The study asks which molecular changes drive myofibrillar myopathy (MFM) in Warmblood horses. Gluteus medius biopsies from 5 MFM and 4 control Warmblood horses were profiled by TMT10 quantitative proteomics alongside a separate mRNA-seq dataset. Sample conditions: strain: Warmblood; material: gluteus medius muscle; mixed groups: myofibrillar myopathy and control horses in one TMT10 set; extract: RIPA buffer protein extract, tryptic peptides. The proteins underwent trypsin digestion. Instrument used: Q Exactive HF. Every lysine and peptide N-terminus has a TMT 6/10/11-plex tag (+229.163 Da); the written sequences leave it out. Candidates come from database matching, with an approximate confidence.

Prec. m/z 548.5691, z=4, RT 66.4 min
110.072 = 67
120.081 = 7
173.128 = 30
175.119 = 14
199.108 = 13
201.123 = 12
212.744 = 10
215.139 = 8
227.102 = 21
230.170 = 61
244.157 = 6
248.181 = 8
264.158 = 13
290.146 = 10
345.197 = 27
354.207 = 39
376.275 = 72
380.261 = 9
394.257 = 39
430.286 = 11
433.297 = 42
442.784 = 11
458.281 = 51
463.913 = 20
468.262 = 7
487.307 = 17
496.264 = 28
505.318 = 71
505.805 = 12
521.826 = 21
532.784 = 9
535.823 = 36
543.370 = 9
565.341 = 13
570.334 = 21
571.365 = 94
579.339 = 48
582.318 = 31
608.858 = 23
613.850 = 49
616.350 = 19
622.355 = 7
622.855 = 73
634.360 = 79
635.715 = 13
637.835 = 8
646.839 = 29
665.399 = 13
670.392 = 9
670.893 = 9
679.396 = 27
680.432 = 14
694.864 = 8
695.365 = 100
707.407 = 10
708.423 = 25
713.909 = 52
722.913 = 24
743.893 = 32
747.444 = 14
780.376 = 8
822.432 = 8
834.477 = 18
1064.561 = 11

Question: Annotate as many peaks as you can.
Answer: 376.275 y(1), 505.318 y(2), 634.360 y(3), 747.444 y(4), 834.477 y(5), 394.257 b(3)(2+), 442.784 b(4)(2+), 535.823 b(5)(2+), 579.339 b(6)(2+), 622.855 b(7)(2+), 679.396 b(8)(2+), 722.913 b(9)(2+), 487.307 y(2)-18, 244.157 y(2)-18(2+), 616.350 y(3)-18, 570.334 b(6)-18(2+), 613.850 b(7)-18(2+), 670.392 b(8)-18(2+), 713.909 b(9)-18(2+), 173.128 internal SL-28, 201.123 internal SL, 230.170 cleaved tag, 670.893 b(8)-18(2+) isotope

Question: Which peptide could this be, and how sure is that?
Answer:
1) EKAPWSSLSIEEK (0.99)